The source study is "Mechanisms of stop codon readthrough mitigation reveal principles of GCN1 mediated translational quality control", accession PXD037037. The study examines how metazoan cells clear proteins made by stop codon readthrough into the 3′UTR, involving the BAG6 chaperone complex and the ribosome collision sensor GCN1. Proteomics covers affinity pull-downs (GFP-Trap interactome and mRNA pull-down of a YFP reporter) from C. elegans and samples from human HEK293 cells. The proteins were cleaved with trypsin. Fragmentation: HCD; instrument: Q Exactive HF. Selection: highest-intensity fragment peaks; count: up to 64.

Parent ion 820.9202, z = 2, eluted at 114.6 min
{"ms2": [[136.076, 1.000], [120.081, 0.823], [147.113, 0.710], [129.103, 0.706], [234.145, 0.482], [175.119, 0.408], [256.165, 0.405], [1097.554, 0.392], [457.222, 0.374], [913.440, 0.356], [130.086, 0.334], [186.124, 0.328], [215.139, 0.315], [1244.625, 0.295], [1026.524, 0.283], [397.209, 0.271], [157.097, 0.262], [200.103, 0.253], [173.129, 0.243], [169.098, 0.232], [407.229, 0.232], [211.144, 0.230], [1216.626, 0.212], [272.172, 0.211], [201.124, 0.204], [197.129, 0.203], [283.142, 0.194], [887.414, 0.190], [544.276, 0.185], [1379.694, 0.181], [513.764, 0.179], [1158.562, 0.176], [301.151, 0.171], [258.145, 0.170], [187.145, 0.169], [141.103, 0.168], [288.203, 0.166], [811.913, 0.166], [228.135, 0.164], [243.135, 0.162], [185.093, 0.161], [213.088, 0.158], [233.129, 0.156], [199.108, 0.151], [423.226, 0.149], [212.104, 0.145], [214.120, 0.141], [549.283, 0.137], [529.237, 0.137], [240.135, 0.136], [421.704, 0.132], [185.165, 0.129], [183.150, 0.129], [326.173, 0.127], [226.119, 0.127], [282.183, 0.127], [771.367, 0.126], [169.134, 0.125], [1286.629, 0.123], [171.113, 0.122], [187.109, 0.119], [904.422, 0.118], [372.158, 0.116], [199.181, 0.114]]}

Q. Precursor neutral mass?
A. It is 1639.826 Da, since (m/z − 1.00728) × 2 gives that value.

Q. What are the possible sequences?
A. ERQDLEAALAFYSK
Match probability: 98%

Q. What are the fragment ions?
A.
136.076 imm Y
120.081 imm F
147.113 y1
129.103 y1-H2O
234.145 y2
256.165 int. AAL
1097.554 b10
457.222 b8^2
913.440 b8
130.086 y1-NH3
215.139 int. LE-CO
1244.625 b11
1026.524 b9
397.209 y3
1216.626 a11
544.276 y4
513.764 b9^2
811.913 precursor-H2O^2
243.135 int. LE
549.283 b10^2
529.237 b4
421.704 b7^2
771.367 b6